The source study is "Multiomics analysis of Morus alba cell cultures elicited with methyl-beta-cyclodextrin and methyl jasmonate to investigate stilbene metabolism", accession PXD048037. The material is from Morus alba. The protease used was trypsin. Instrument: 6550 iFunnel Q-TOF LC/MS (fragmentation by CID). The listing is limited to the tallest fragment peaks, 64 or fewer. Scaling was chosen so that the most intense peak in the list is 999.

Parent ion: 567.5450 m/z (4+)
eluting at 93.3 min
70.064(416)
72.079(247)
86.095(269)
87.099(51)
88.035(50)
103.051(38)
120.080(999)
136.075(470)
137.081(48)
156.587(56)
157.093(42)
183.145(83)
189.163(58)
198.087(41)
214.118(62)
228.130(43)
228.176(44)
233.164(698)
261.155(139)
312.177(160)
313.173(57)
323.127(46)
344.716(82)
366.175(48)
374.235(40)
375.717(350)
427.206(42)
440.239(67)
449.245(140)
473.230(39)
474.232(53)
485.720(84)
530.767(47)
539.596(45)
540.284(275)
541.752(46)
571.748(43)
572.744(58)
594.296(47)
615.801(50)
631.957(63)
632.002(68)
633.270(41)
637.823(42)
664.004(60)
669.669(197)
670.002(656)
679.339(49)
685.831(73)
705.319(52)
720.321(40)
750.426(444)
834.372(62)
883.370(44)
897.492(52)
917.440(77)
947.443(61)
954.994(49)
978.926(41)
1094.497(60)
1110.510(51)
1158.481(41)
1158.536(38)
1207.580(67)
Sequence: FIINDKDFDVYFPILDHR
Probability: 0.99
Modifications: none
Theoretical neutral mass: 2266.1423 Da
Precursor error: +3.8 ppm
Intensity explained: 67%
Backbone bonds with an ion: 9 of 17
Protein match: 30S ribosomal protein S9 (L484_002751, W9QBL3)
Measured neutral mass: 2266.151 Da
Order not shown by the fragments: F1-I2, N4-F8, D9-V10, P13-I14, H17-R18
Interpreted peaks: {"70.064": "P immonium", "72.079": "V immonium", "86.095": "L/I immonium", "87.099": "L/I immonium iso1", "120.080": "F immonium", "136.075": "Y immonium", "233.164": "a2", "261.155": "b2", "312.177": "y2", "366.175": "int. LDH", "374.235": "b3", "375.717": "y6++", "427.206": "y3", "440.239": "y7-H2O++", "449.245": "y7++", "474.232": "y15++++", "540.284": "y4", "637.823": "y10++", "669.669": "y16+++", "685.831": "b11++", "750.426": "y6", "897.492": "y7", "947.443": "y15++", "1207.580": "b10"}